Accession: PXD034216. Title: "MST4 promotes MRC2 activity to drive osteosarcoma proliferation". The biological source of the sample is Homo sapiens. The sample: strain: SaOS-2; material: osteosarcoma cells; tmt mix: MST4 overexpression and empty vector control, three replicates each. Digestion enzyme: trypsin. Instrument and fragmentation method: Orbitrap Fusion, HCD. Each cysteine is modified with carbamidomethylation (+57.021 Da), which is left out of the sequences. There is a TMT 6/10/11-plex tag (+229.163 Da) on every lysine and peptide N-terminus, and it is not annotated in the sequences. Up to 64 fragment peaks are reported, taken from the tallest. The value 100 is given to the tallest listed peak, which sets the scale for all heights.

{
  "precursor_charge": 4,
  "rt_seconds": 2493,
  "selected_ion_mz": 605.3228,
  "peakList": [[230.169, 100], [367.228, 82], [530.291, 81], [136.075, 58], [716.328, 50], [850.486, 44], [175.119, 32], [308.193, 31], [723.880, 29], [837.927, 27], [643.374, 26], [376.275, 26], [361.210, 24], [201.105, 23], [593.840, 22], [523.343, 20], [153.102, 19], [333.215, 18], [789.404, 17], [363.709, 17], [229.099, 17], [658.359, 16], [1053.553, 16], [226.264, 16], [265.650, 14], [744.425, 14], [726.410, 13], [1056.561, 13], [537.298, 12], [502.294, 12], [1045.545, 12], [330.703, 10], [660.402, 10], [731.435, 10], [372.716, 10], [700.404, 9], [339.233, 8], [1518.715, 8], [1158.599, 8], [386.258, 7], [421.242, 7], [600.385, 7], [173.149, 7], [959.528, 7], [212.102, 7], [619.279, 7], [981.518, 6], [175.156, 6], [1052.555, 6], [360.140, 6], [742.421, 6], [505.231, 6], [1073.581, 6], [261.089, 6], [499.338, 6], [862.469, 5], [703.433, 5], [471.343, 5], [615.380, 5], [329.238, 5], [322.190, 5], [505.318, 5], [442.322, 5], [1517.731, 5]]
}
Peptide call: HYITPMMELKPNAGSDR, 99%
Modified residues: only the fixed ones; Chemical formula: C100[13C]8H174N26[15N]2O30S2; Calculated mass: 2417.2601 Da; Share of listed intensity explained: 68%; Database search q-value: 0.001; Protein's organism: Homo sapiens; Precursor neutral mass: 2417.262 Da; Cleavage: one end was not made by the enzyme
Fragment assignments: 175.119 = y1, 505.231 = y5, 619.279 = y6, 716.328 = y7, 1073.581 = y8, 537.298 = y8^2, 593.840 = y9^2, 658.359 = y10^2, 723.880 = y11^2, 789.404 = y12^2, 837.927 = y13^2, 367.228 = b1, 530.291 = b2, 265.650 = b2^2, 643.374 = b3, 322.190 = b3^2, 744.425 = b4, 372.716 = b4^2, 421.242 = b5^2, 1056.561 = y8-17, 726.410 = b4-18, 363.709 = b4-18^2, 339.233 = a1, 502.294 = a2, 615.380 = a3, 201.105 = internal-PM-28, 212.102 = internal-PN, 229.099 = internal-PM, 261.089 = internal-ME, 360.140 = internal-PMM, 731.435 = internal-MELK, 959.528 = internal-PMMELK, 136.075 = immonium Y, 230.169 = intact tag